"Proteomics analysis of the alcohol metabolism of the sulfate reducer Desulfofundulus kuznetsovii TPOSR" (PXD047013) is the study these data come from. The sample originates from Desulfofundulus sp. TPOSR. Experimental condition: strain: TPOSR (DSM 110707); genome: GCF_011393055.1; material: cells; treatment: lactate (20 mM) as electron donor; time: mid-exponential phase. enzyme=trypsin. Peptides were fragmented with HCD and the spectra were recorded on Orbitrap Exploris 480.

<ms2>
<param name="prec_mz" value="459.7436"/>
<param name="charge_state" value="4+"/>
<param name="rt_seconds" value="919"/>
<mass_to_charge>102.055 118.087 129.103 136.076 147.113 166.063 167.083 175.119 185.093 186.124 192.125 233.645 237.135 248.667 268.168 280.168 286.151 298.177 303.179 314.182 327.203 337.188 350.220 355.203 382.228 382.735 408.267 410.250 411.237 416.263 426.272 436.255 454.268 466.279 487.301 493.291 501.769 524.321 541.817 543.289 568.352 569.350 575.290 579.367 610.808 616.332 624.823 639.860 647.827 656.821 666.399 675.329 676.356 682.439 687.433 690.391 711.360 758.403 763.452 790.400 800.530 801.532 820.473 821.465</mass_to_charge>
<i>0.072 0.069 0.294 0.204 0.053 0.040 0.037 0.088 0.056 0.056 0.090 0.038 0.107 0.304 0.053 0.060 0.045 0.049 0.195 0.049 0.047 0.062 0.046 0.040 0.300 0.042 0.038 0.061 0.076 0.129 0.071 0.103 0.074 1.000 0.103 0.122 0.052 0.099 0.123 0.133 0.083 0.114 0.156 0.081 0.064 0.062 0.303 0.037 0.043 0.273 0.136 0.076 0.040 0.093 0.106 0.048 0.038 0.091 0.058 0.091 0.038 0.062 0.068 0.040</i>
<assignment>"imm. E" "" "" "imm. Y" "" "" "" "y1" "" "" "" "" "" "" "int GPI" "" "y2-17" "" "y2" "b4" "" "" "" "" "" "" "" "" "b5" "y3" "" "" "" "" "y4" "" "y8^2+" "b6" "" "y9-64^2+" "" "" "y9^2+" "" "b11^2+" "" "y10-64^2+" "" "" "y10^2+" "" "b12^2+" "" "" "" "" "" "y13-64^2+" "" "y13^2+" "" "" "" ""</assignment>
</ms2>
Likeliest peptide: AGKGPIYM(+15.99)RTEEAIQR
Probability correct: 0.99
Theoretical neutral mass: 1834.9360 Da; Precursor mass error: +5.1 ppm; Matched intensity: 34%; Cleavages seen: 11 of 15; Source protein: Adenylylsulfate reductase subunit A (SAMN02745219_03058, A0A1M6L506); Protein positions: 312-327; Precursor neutral mass: 1834.945 Da; Order not shown by the fragments: A1-K3, R9-E11